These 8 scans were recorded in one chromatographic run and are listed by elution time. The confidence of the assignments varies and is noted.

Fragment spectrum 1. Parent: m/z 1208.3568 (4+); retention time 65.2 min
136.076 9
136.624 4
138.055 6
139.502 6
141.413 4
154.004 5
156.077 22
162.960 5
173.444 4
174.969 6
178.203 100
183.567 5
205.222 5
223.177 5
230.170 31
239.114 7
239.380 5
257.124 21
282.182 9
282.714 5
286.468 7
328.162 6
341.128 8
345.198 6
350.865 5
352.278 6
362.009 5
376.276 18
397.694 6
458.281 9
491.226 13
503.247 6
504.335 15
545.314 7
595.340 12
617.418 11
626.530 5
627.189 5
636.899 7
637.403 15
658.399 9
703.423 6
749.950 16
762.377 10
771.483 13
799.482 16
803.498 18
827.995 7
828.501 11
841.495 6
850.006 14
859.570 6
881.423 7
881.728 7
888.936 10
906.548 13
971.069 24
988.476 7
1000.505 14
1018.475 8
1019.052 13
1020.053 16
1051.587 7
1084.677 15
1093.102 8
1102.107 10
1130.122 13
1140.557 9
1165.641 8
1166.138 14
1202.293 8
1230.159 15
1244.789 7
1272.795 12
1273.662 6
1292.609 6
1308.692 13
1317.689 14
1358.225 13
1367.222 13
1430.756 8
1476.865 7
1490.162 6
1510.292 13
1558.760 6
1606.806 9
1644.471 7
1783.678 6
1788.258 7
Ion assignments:
mz,ion
376.276,y1
504.335,y2
617.418,y3
803.498,y4
1084.677,y7
345.198,b1
458.281,b2
595.340,b3
1000.505,b6
888.936,b14^2
136.076,immonium Y
230.170,cleaved tag
Best candidate: (tmt)-DLHYQNPHSNAVGNPEYLNTAQPTC(cam)LSSGFNSPALWIQK(tmt) at M+3 [80%] or none of these [20%]

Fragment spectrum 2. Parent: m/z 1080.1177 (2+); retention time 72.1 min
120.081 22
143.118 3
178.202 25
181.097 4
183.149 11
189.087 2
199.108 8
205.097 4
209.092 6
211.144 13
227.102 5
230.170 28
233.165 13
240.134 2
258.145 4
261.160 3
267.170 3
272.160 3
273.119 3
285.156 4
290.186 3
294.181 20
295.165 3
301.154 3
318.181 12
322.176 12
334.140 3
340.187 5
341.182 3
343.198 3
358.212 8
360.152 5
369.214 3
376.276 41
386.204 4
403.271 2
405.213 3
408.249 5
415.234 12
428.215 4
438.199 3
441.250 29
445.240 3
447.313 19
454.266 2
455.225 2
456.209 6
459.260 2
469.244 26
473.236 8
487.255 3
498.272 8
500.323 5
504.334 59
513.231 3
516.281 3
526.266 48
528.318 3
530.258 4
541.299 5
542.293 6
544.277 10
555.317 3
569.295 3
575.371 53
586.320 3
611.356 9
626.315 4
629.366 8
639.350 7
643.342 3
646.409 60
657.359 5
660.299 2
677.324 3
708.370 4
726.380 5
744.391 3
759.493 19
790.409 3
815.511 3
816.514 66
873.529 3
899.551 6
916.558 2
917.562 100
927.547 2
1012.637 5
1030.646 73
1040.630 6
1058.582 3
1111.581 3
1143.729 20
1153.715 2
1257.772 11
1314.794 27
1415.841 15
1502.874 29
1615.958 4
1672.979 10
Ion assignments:
mz,ion
376.276,y1
447.313,y2
504.334,y3
575.371,y4
646.409,y5
759.493,y6
816.514,y7
917.562,y8
1030.646,y9
1143.729,y10
1257.772,y11
1314.794,y12
1415.841,y13
1502.874,y14
1615.958,y15
1672.979,y16
227.102,b2
340.187,b3
487.255,b4
544.277,b5
657.359,b6
744.391,b7
899.551,y8-H2O
1012.637,y9-H2O
209.092,b2-H2O
322.176,b3-H2O
469.244,b4-H2O
526.266,b5-H2O
639.350,b6-H2O
726.380,b7-H2O
1111.581,b11-H2O
199.108,a2
459.260,a4
516.281,a5
629.366,a6
183.149,internal PL-CO
189.087,internal ST
205.097,internal FG
211.144,internal PL
233.165,internal LF-CO
240.134,internal GIS-H2O
258.145,internal GIS
261.160,internal LF
272.160,internal ITG
273.119,internal TGN
285.156,internal GNI
318.181,internal LFG
343.198,internal TGLA
358.212,internal PLF
360.152,internal STGN
386.204,internal TGNI
405.213,internal FGIS
415.234,internal PLFG
528.318,internal PLFGI
120.081,immonium F
230.170,cleaved tag
Best candidate: EPLFGISTGNIITGLAAGAK(tmt) [99%]

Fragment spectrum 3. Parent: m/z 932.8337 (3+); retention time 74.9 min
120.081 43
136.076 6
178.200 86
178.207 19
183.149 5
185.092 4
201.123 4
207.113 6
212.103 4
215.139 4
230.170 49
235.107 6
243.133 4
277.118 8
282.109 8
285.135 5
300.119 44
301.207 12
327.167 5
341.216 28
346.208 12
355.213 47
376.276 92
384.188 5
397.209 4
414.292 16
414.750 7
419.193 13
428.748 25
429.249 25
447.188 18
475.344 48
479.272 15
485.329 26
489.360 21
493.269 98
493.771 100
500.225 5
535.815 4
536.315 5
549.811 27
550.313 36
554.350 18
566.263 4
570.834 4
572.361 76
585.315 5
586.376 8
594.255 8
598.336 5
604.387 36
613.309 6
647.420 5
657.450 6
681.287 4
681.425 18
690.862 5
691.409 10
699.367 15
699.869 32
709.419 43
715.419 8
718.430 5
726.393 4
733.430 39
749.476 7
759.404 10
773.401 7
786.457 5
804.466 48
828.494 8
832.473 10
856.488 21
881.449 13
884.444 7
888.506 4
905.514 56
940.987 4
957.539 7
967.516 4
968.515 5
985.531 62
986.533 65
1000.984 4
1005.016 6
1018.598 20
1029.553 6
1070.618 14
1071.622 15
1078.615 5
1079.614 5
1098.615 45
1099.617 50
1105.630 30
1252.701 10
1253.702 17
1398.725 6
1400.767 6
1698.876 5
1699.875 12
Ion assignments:
mz,ion
376.276,y1
475.344,y2
604.387,y3
733.430,y4
804.466,y5
905.514,y6
1018.598,y7
1105.630,y8
1252.701,y9
1698.876,y13
301.207,b1
414.292,b2
485.329,b3
572.361,b4
709.419,b5
355.213,b5^2
856.488,b6
428.748,b6^2
985.531,b7
493.269,b7^2
1098.615,b8
549.811,b8^2
598.336,b9^2
699.367,b11^2
586.376,y3-H2O
715.419,y4-H2O
786.457,y5-H2O
554.350,b4-H2O
691.409,b5-H2O
346.208,b5-H2O^2
967.516,b7-H2O
681.425,a5
828.494,a6
957.539,a7
1070.618,a8
185.092,internal PS
201.123,internal SL
207.113,internal FS-CO
215.139,internal LT
235.107,internal FS
243.133,internal EL
277.118,internal FE
282.109,internal PSD-H2O
285.135,internal HF
300.119,internal PSD
447.188,internal PSDF
594.255,internal PSDFF
681.287,internal PSDFFS
120.081,immonium F
230.170,cleaved tag
429.249,b6^2 iso1
493.771,b7^2 iso1
550.313,b8^2 iso1
968.515,b7-H2O iso1
986.533,b7 iso1
1071.622,a8 iso1
1099.617,b8 iso1
Best candidate: (tmt)-ALASHFELPSDFFSLTAEEVK(tmt) [99%]

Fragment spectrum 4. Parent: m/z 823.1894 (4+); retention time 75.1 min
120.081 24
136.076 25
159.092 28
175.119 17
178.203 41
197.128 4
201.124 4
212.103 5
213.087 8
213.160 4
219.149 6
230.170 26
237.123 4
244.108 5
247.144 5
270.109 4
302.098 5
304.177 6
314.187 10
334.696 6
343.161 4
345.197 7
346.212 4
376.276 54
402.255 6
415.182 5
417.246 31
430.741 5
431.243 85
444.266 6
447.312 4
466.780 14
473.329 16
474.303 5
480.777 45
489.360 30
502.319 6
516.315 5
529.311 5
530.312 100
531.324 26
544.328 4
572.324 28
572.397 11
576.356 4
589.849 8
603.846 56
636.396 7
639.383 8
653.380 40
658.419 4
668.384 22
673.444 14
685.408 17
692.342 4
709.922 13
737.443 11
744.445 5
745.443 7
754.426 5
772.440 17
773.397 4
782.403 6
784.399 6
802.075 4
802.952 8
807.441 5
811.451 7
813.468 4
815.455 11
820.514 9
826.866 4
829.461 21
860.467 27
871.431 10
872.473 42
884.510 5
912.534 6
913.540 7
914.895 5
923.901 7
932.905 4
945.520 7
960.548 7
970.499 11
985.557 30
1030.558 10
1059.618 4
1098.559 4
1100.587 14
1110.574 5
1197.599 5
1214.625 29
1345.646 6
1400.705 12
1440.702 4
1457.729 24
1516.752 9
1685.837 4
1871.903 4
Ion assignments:
mz,ion
175.119,y1
474.303,y4
531.324,y5
668.384,y6
334.696,y6^2
815.455,y7
872.473,y8
985.557,y9
1100.587,y10
1214.625,y11
1400.705,y12
1457.729,y13
1685.837,y15
1871.903,y17
402.255,b2
530.312,b3
431.243,b6^2
960.548,b7
480.777,b7^2
1059.618,b8
603.846,b9^2
653.380,b10^2
709.922,b11^2
745.443,b12^2
802.952,b13^2
860.467,b14^2
945.520,b16^2
1197.599,y11-NH3
692.342,y12-NH3^2
1440.702,y13-NH3
502.319,a3
213.160,internal VL
219.149,internal VF-CO
244.108,internal GW
247.144,internal VF
302.098,internal ADD
343.161,internal NDL
346.212,internal VVF
415.182,internal LADD
120.081,immonium F
159.092,immonium W
230.170,cleaved tag
Best candidate: (tmt)-ATQPPHVVFVLADDLGWNDLGFHGSVIR [99%]

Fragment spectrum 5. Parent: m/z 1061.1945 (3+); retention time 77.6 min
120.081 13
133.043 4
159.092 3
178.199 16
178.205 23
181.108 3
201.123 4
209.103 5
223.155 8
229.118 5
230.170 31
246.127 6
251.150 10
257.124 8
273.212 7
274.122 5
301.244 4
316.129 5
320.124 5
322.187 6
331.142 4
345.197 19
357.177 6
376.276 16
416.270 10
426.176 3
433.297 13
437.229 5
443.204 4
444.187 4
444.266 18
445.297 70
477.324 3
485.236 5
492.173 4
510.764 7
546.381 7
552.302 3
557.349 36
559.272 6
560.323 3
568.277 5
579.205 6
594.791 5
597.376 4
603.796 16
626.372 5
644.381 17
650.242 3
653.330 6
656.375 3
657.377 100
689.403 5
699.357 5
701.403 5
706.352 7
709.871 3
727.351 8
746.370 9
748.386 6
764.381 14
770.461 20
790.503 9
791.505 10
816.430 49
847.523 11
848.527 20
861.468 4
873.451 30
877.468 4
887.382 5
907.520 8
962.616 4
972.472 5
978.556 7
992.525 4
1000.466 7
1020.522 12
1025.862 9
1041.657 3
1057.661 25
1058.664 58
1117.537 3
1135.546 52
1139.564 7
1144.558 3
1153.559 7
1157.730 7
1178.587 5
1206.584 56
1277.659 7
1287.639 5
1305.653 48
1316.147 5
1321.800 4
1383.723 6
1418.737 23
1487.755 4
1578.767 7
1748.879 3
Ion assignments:
mz,ion
376.276,y1
764.381,y4
877.468,y5
345.197,b1
444.266,b2
557.349,b3
644.381,b4
701.403,b5
816.430,b6
873.451,b7
1020.522,b8
1135.546,b9
1206.584,b10
1305.653,b11
1418.737,b12
1578.767,b13
1748.879,b15
746.370,y4-H2O
626.372,b4-H2O
1117.537,b9-H2O
1287.639,b11-H2O
416.270,a2
992.525,a8
1178.587,a10
1277.659,a11
320.124,internal DGF
322.187,internal AHL
331.142,internal C(cam)LG
443.204,internal SFAH
120.081,immonium F
133.043,immonium C(cam)
230.170,cleaved tag
Best candidate: (tmt)-DVLSGDGFDAVIC(cam)LGNSFAHLP(ox)DC(cam)K(tmt) [70%] or none of these [30%]

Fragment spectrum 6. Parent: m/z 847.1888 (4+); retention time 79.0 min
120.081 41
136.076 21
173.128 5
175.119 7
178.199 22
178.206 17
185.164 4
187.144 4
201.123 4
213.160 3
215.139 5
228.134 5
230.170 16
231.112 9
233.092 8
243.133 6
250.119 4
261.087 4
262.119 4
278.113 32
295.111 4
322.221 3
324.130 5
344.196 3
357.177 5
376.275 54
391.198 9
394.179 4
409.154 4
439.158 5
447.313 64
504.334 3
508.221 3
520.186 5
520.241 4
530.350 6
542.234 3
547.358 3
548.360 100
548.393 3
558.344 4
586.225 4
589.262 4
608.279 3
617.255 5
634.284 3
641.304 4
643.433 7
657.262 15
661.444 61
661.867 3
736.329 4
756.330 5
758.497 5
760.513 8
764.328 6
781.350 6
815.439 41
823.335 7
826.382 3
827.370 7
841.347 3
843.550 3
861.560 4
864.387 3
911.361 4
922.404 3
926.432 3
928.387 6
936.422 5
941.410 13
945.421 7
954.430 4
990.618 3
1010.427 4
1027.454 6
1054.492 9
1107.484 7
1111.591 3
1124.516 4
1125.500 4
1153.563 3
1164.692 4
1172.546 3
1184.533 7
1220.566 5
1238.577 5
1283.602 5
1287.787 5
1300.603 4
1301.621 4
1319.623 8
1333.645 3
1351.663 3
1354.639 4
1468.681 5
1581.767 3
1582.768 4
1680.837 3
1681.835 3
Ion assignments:
mz,ion
376.275,y1
447.313,y2
548.360,y3
661.444,y4
760.513,y5
861.560,y6
278.113,b2
391.198,b3
520.241,b4
634.284,b5
781.350,b6
928.387,b7
1027.454,b8
530.350,y3-H2O
643.433,y4-H2O
322.221,y4-H2O^2
843.550,y6-H2O
990.618,y7-H2O
1287.787,y10-H2O
261.087,b2-NH3
617.255,b5-NH3
764.328,b6-NH3
864.387,b7-CH4SO
911.361,b7-NH3
1010.427,b8-NH3
1354.639,b24-NH3^2
250.119,a2
173.128,internal SI-CO
185.164,internal VI-CO
187.144,internal LT-CO
201.123,internal SI
213.160,internal VI
215.139,internal LT
228.134,internal NL
243.133,internal LE
262.119,internal NF
295.111,internal FM(ox)
324.130,internal DHA
357.177,internal NLE
394.179,internal FM(ox)V
409.154,internal NFM(ox)
439.158,internal DHAD
508.221,internal NFM(ox)V
120.081,immonium F
136.076,immonium Y
230.170,cleaved tag
Best candidate: YNLENFM(ox)VINAVAFDHADPSIFTVLTAK(tmt) [90%]

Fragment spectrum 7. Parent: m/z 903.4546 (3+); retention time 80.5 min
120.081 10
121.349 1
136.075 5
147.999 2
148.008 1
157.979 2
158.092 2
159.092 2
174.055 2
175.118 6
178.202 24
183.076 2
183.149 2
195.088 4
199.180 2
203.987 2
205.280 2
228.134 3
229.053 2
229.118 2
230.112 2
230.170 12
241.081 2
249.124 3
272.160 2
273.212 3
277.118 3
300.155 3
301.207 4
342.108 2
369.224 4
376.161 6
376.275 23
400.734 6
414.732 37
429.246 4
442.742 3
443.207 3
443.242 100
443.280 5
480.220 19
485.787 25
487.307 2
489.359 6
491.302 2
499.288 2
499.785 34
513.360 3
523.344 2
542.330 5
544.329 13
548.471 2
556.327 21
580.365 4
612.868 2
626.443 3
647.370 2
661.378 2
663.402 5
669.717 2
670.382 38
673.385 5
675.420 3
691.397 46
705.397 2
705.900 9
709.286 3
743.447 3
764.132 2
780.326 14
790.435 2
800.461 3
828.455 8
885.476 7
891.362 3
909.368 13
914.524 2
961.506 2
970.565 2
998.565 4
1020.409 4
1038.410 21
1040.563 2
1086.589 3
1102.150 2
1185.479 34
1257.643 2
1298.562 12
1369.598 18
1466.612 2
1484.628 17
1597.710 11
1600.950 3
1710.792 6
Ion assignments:
mz,ion
175.118,y1
480.220,y3
709.286,y5
780.326,y6
909.368,y7
1038.410,y8
1185.479,y9
1298.562,y10
1369.598,y11
1484.628,y12
1597.710,y13
1710.792,y14
443.280,b2
544.329,b3
691.397,b4
828.455,b5
414.732,b5^2
885.476,b6
443.242,b6^2
998.565,b7
499.785,b7^2
556.327,b8^2
612.868,b9^2
670.382,b10^2
705.900,b11^2
158.092,y1-NH3
376.161,y2-NH3
891.362,y7-H2O
1020.409,y8-H2O
1466.612,y12-H2O
673.385,b4-H2O
661.378,b10-H2O^2
663.402,a4
800.461,a5
970.565,a7
195.088,internal HG
229.118,internal LD
249.124,internal TF
277.118,internal FE
300.155,internal LDA
120.081,immonium F
159.092,immonium W
230.170,cleaved tag
Best candidate: (tmt)-NVTFHGILLDALFEEANDSW(diox)R [90%]

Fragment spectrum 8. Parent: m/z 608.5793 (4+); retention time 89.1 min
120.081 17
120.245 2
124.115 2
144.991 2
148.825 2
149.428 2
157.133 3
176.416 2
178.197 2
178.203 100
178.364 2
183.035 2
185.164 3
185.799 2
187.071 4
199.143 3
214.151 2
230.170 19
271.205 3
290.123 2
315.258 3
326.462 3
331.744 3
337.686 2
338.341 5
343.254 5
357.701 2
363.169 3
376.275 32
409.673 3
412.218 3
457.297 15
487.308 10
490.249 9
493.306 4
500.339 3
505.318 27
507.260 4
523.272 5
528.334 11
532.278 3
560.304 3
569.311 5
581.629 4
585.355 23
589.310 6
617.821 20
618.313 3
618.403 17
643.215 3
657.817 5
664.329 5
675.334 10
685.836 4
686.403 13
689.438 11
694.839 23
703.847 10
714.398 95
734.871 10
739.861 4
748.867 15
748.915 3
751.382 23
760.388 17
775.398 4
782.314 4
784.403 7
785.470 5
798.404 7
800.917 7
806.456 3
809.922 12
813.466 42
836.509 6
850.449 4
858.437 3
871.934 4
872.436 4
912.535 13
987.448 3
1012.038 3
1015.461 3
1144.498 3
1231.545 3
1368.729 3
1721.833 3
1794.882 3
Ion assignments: none made
Best candidate: no peptide assigned

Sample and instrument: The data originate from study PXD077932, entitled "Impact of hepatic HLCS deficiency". This sample is of Mus musculus origin. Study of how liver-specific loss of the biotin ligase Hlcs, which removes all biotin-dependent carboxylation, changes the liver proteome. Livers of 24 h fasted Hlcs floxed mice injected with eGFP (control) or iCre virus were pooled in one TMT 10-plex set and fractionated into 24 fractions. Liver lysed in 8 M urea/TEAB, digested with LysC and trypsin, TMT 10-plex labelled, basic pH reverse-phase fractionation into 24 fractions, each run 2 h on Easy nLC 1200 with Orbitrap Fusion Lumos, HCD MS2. Sample details: run type: fraction series; material: liver; genotype: Hlcs floxed; time: 24 h fasted; tmt mix: eGFP-injected control and iCre-injected Hlcs liver knockout; fraction: 9. Proteolysis was carried out with trypsin. Peptides were fragmented with HCD and the spectra were recorded on Orbitrap Fusion Lumos.